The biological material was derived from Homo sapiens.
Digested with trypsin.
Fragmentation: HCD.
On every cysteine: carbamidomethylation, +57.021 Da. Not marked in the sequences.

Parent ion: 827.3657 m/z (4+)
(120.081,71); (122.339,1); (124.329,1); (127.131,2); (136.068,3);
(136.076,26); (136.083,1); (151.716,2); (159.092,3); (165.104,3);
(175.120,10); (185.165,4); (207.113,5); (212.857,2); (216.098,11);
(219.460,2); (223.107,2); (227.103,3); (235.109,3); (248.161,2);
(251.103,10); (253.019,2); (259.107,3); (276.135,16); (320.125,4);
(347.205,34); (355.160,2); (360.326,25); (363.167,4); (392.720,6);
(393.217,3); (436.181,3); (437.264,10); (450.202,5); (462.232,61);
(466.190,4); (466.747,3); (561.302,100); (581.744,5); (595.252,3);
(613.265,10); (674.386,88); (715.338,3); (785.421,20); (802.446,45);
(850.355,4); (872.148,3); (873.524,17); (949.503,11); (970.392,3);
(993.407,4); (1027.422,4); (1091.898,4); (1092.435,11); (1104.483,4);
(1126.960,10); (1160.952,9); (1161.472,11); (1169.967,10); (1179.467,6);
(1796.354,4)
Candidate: YSSQFGGGSQYAYFHEEDESSFQLVDTAR selected as M+1
Chance of being right: 90%
Calculated mass: 3304.4221 Da | Matched intensity: 76% | Bond coverage: 10 of 28 | Protein match: Eukaryotic translation initiation factor 3 subunit D (EIF3D, O15371) | Location: 59-87 | Organism: Homo sapiens | Stretches of unproven order: Y1-S2, S3-Q4, G6-D18, E19-F22, T27-A28
Fragment assignments:
mz,ion
561.302,y5
674.386,y6
120.081,F immonium
462.232,y4
802.446,y7
347.205,y3
136.076,Y immonium
785.421,y7-NH3
276.135,QF internal
216.098,SQ internal
1169.967,b21-H2O(2+)
175.120,y1
613.265,b5
251.103,b2
392.720,y7-H2O(2+)
450.202,SSQF internal
207.113,YA-CO internal
1027.422,b18(2+)
320.125,b3-H2O
363.167,SQF internal
466.190,b4
595.252,b5-H2O
259.107,GGGS internal
466.747,y8-NH3(2+)
436.181,GSQY internal
235.109,YA internal
393.217,y7-NH3(2+)
223.107,a2